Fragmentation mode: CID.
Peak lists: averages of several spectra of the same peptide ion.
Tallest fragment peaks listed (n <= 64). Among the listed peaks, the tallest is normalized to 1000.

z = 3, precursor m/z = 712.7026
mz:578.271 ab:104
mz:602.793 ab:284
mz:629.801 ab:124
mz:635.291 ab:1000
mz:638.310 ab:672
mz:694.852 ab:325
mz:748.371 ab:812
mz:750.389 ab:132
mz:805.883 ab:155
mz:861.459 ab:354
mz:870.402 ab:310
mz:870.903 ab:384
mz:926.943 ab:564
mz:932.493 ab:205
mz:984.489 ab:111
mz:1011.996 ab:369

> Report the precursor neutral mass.
Computed: 2135.086 Da. Method: (m/z − 1.00728) × 3.

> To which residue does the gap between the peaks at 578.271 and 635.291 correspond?
The distance between the peaks is 57.020, which fits the residue mass of glycine (G), 57.021.

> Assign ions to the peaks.
578.27 is y5, 635.29 is y6, 748.37 is y7, 861.46 is y8, 932.49 is y9, 805.88 is y15 2+, 870.40 is y16 2+, 926.94 is y17 2+, 1012.00 is y19 2+, 602.79 is b11 2+, 638.31 is b12 2+, 694.85 is b13 2+, 629.80 is b12-NH3 2+, 870.90 is y16 2+ isotope

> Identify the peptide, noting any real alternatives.
LGILESHPNNEALLGQESSK
Probability correct: 99%

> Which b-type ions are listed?
b11, b12 and b13.

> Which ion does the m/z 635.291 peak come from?
mz=635.291; ion=y6; description=the last 6 residues (GQESSK), charge 1+